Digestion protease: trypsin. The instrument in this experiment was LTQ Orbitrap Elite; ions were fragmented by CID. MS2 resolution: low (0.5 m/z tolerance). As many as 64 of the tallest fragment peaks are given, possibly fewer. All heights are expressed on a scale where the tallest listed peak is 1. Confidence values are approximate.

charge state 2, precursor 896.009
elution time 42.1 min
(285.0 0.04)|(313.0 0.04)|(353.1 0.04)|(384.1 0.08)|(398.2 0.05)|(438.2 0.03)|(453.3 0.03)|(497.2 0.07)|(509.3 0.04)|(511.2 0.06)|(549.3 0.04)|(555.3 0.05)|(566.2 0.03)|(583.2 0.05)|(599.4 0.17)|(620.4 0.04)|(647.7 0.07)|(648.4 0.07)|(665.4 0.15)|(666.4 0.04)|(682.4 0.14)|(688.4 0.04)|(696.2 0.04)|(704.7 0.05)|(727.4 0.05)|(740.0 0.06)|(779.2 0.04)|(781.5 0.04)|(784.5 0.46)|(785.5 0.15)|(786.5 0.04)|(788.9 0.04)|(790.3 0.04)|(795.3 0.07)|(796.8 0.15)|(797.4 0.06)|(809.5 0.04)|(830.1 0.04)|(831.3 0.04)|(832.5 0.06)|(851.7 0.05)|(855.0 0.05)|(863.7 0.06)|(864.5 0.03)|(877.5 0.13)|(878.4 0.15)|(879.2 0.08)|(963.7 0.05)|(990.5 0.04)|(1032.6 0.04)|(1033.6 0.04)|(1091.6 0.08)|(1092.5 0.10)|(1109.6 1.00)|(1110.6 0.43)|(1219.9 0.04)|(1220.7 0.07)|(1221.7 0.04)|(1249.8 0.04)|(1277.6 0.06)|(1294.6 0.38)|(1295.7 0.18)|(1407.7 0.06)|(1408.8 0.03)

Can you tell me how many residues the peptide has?
Peptide length = 18 residues.

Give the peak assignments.
1109.6: y11+
784.5: y8+
1110.6: y11+ isotope
1294.6: y13+
1295.7: y13+ isotope
599.4: y6+
796.8: y16++
665.4: b7-NH3+ or b14-NH3++
785.5: y8+ isotope
682.4: b7+
1092.5: y11-NH3+
1091.6: y11-H2O+
384.1: b4+
497.2: b5+
1407.7: y14+
740.0: y15++
1277.6: y13-NH3+
555.3: y11++
727.4: y7+
313.0: b3+
990.5: b10-NH3+
1249.8: b13+
1408.8: y14+ isotope

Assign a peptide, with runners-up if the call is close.
VVNALGQPIDGKGPINAK (near certain, 99%)

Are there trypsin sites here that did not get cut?
Yes, 1: after K12.

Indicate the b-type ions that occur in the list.
b3, b4, b5, b7 and b13.

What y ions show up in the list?
y6, y7, y8, y11, y13, y14, y15 and y16.

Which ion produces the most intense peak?
The ion at m/z 1109.6 is y11+, corresponding to the last 11 residues (PIDGKGPINAK), charge 1+.